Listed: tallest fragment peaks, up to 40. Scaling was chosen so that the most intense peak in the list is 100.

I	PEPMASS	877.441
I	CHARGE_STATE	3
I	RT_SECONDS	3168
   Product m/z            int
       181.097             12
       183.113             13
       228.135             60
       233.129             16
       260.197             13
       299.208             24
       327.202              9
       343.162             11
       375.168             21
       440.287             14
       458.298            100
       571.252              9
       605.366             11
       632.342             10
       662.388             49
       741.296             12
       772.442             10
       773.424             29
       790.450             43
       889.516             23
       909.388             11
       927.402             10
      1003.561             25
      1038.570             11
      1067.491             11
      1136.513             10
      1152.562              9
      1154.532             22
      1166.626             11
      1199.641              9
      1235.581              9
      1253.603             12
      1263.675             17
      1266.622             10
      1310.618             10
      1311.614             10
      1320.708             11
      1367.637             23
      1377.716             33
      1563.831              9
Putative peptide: VGAVDMTQHQSVGGPYNVQGFPTLK
Estimated confidence: high
Other candidates: none close
Formula: C116H180N32O36S | Calculated monoisotopic mass: 2629.2959 Da | Matched intensity: 85% | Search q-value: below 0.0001 | Residues the ladder does not order: V1-A3, D5-Q10, P22-T23, L24-K25
Assigned peaks:
m/z 458.30: y4
m/z 228.14: b3
m/z 662.39: y6
m/z 790.45: y7
m/z 1377.72: y13
m/z 773.42: y7-17
m/z 1003.56: y9
m/z 299.21: a4
m/z 1367.64: b14
m/z 889.52: y8
m/z 1154.53: b11
m/z 375.17: PYN internal
m/z 1263.68: y11
m/z 440.29: y4-18
m/z 260.20: y2
m/z 1253.60: b12
m/z 1166.63: y10
m/z 343.16: GAVD internal
m/z 605.37: y5
m/z 1320.71: y12
m/z 1067.49: b10
m/z 1136.51: b11-18
m/z 1311.61: b13 M+1
m/z 632.34: y11^2
m/z 772.44: y7-18
m/z 1310.62: b13
m/z 1563.83: y15
m/z 1152.56: y21^2
m/z 327.20: b4
m/z 1235.58: b12-18

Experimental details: Protease used: trypsin. Fragmentation by HCD.